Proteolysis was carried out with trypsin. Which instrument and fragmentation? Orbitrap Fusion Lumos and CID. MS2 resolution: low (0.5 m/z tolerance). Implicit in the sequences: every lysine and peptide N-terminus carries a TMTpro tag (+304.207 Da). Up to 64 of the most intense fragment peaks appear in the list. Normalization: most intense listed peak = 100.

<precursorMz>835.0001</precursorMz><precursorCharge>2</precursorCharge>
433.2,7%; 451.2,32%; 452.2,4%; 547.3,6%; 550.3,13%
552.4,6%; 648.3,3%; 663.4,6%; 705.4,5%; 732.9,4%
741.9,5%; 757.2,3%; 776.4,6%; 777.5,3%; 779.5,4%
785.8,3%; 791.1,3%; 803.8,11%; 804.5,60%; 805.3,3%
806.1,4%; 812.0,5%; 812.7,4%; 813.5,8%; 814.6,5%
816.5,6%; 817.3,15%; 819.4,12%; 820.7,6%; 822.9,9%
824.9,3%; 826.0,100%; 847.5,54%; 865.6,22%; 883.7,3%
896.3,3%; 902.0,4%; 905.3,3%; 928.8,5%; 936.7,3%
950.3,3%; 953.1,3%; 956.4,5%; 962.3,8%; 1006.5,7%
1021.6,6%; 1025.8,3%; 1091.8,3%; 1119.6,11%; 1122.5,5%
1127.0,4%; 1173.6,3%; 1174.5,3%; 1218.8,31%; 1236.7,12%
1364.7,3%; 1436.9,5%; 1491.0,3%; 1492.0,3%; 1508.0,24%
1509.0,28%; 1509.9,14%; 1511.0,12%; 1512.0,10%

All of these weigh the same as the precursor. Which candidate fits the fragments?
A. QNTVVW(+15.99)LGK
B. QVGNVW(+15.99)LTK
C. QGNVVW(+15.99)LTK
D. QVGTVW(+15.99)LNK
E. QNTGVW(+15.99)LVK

E, that is, QNTGVW(+15.99)LVK. Matched b and y ion counts: 8 for A, 5 for B, 5 for C, 4 for D and 15 for E.

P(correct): 90%
Explained peaks:
y1: 451.2
y1 isotope: 452.2
b2: 547.3
y2: 550.3
b3: 648.3
y3: 663.4
b4: 705.4
a5: 776.4
b5: 804.5
b5 isotope: 805.3
p-H2O++: 826.0
y4: 865.6
b6: 1006.5
y6: 1021.6
b7: 1119.6
b8: 1218.8
y8: 1236.7